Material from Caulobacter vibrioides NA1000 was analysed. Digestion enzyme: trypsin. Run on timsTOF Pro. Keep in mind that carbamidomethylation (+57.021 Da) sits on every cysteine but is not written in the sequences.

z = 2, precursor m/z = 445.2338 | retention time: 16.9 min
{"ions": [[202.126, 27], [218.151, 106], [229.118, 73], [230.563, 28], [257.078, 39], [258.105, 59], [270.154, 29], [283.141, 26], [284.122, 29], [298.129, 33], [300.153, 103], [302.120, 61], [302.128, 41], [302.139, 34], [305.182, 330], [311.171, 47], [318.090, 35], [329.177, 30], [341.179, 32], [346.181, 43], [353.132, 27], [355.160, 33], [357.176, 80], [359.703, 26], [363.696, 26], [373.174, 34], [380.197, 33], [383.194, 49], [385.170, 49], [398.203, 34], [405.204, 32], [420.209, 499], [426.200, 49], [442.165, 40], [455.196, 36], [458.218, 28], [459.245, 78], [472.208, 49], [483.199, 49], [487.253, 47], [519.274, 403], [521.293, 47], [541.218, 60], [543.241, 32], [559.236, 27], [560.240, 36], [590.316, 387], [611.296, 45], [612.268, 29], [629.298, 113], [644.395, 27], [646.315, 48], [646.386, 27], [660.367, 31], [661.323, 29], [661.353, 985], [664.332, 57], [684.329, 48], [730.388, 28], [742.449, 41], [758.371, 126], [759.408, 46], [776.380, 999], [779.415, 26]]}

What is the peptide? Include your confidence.
#1 IDAAVDSAK 99%

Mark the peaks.
218.151 -> y2; 305.182 -> y3; 420.209 -> y4; 519.274 -> y5; 590.316 -> y6; 661.353 -> y7; 776.380 -> y8; 229.118 -> b2; 300.153 -> b3; 758.371 -> y8-H2O; 357.176 -> internal-DAAV; 373.174 -> internal-AVDS

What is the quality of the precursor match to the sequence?
The deviation from the calculated m/z of 445.2349 is -2.5 ppm.

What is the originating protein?
2-oxoglutarate-dependent ethylene/succinate-forming enzyme (CCNA_00200, A0A0H3C4P2), residues 47 to 55.